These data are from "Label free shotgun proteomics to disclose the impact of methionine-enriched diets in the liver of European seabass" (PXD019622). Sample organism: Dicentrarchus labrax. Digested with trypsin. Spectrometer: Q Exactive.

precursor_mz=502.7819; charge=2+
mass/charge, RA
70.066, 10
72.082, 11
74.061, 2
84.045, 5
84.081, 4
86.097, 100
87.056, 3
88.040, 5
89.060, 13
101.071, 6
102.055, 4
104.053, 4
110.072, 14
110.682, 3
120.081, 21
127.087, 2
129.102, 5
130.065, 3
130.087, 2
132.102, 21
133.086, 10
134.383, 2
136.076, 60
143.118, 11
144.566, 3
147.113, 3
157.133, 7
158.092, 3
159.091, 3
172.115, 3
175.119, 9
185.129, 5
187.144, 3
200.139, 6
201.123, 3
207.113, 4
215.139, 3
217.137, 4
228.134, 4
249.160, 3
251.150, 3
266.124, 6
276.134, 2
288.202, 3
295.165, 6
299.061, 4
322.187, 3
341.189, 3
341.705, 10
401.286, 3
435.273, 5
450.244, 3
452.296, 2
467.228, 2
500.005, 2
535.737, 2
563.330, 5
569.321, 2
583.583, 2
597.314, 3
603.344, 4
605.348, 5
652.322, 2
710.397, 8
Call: LALHQFYI, fairly high, 95%
Calculated mass: 1003.5491 Da
Precursor mass error: +0.1 ppm
Bonds covered: 5 of 7
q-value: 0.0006
Order not fixed by the main ion series: L1-A2, L3-H4
Assigned peaks:
y(1)	132.102
y(2)	295.165
b(2)	185.129
b(4)	435.273
b(5)	563.330
b(6)	710.397
a(2)	157.133
internal LH	251.150
internal HQ	266.124
internal QF	276.134
internal ALH	322.187
internal ALHQ	450.244
imm Q-NH3	84.045
imm L/I	86.097
imm Q	101.071
imm H	110.072
imm F	120.081
imm Y	136.076